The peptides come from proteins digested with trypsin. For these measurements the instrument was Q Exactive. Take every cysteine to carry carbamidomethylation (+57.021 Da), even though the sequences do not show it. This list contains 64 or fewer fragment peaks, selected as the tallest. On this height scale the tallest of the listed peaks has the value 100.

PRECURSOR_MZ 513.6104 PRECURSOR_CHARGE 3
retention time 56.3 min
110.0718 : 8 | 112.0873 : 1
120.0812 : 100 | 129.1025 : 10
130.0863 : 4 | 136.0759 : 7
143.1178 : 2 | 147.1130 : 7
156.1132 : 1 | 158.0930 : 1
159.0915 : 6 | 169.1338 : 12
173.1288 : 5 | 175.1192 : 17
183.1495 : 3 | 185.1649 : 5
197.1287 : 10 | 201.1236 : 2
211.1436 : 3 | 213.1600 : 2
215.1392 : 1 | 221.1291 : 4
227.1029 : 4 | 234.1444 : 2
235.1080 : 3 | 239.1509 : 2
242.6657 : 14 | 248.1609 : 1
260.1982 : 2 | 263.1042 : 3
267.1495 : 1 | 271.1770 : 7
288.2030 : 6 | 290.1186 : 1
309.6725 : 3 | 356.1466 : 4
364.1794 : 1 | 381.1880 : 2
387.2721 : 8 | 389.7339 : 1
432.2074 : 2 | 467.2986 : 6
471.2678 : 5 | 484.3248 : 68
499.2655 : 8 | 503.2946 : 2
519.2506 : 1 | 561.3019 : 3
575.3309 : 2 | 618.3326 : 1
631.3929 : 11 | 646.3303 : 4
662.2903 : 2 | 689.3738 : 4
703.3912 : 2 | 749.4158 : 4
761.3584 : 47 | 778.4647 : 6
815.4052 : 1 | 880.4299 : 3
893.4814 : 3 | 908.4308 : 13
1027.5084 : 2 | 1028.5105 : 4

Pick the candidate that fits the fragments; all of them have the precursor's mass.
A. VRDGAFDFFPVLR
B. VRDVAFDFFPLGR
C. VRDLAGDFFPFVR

A.

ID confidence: 99%
Peak assignments:
imm. F: 120.0812
y4: 484.3248
b7: 761.3584
y1: 175.1192
y4++: 242.6657
b8: 908.4308
internal PV-CO: 169.1338
y5: 631.3929
internal PV: 197.1287
b5: 499.2655
y3: 387.2721
y2-NH3: 271.1770
y2: 288.2030
y6: 778.4647
y4-NH3: 467.2986
a5: 471.2678
internal VL-CO: 185.1649
b6: 646.3303
internal FD: 263.1042
y7: 893.4814
a8: 880.4299
internal FD-CO: 235.1080
b2-NH3: 239.1509
internal VL: 213.1600
a6: 618.3326
y6++: 389.7339
imm. R-NH3: 112.0873
y1-NH3: 158.0930
b9-H2O++: 519.2506